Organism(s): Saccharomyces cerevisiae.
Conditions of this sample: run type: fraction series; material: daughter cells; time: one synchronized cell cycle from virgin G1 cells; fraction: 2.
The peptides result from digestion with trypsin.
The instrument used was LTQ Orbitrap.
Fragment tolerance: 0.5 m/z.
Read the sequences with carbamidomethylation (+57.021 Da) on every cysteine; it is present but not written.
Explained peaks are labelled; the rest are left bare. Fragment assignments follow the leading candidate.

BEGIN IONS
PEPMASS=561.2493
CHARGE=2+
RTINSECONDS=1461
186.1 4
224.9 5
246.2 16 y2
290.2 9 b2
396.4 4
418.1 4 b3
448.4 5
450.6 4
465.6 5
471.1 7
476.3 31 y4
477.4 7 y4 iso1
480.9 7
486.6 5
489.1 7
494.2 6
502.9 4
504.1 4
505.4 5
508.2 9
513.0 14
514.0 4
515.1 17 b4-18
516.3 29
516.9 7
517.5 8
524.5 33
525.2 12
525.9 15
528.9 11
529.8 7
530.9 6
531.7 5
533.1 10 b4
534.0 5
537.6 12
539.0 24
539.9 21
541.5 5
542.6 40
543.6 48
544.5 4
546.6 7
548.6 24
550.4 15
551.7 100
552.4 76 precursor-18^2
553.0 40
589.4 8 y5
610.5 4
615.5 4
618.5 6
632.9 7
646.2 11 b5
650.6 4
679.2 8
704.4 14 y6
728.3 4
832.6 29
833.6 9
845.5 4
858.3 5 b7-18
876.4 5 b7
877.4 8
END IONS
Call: CEQDITEAR
Conf.: firm
Modifications: only the fixed ones; Elemental formula: C43H72N14O19S; Calculated mass: 1120.4819 Da; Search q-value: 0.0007; Source protein: Eisosome protein 1 (EIS1, Q05050); Protein positions: 526-534; Taxon: Saccharomyces cerevisiae; Stretches of unproven order: C1-E2, T6-E7, A8-R9